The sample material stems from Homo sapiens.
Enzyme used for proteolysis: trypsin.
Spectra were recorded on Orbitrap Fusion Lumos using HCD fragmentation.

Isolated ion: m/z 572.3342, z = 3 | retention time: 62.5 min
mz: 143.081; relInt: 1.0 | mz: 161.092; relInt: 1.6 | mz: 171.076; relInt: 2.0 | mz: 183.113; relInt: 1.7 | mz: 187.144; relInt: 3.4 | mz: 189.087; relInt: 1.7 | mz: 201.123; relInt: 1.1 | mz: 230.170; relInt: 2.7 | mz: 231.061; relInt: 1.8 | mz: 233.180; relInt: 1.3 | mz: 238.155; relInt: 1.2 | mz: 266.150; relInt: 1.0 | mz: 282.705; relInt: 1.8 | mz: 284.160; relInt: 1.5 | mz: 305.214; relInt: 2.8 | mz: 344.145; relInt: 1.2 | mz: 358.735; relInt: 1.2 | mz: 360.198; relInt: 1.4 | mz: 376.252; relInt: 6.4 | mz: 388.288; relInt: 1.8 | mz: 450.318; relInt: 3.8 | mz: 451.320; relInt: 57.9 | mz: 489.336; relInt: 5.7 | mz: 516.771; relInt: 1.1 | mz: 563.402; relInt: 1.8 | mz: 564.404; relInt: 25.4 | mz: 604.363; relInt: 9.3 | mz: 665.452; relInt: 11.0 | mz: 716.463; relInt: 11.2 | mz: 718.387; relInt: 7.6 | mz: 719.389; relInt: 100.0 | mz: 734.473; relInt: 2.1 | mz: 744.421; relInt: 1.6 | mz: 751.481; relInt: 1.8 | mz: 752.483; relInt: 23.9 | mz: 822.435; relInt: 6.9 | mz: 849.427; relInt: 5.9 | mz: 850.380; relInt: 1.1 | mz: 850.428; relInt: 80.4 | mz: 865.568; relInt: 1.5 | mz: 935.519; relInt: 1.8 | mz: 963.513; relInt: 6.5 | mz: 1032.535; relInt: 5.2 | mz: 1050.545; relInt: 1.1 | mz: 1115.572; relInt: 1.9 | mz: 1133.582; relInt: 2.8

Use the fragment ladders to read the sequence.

The precursor at m/z 572.3342 with charge 3+ has a neutral mass of 1713.981 Da.

From a start of water plus a proton (19.018), the y ions read from the C-terminal end:
y1 451.320: +432.302 = K(+304.21)
y2 564.404: +113.084 = L/I
y3 665.452: +101.048 = T
y4 752.483: +87.031 = S
y5 865.568: +113.085 = L/I
Difference between MH+ and the last y ion: 849.42 = an unresolved gap

The b ions, taken from the N-terminus, build up from a proton (1.007):
b1 376.252: +375.245 = A with the terminal +304.21
b2 489.336: +113.084 = L/I
b3 604.363: +115.027 = D
b4 719.389: +115.026 = D
b5 850.428: +131.039 = M
b6 963.513: +113.085 = L/I
b7 1050.545: +87.032 = S
Last b ion to MH+ minus water: 646.43 = an unresolved gap

The match is the peptide (tmtpro)-ALDDMISTLK(tmtpro). Its calculated mass is 1713.983 Da. Telling L from I takes more than these masses.

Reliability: 0.99
Peak assignments: 161.092 is internal-ST-28, 171.076 is internal-ST-18, 183.113 is internal-IS-18, 189.087 is internal-ST, 201.123 is internal-IS, 231.061 is internal-DD, 282.705 is y2^2+, 305.214 is tag ion, 344.145 is internal-LDD, 376.252 is b1, 451.320 is y1, 489.336 is b2, 564.404 is y2, 604.363 is b3, 665.452 is y3, 719.389 is b4, 734.473 is y4-18, 752.483 is y4, 822.435 is a5, 850.428 is b5, 865.568 is y5, 935.519 is a6, 963.513 is b6, 1032.535 is b7-18, 1050.545 is b7, 1133.582 is b8-18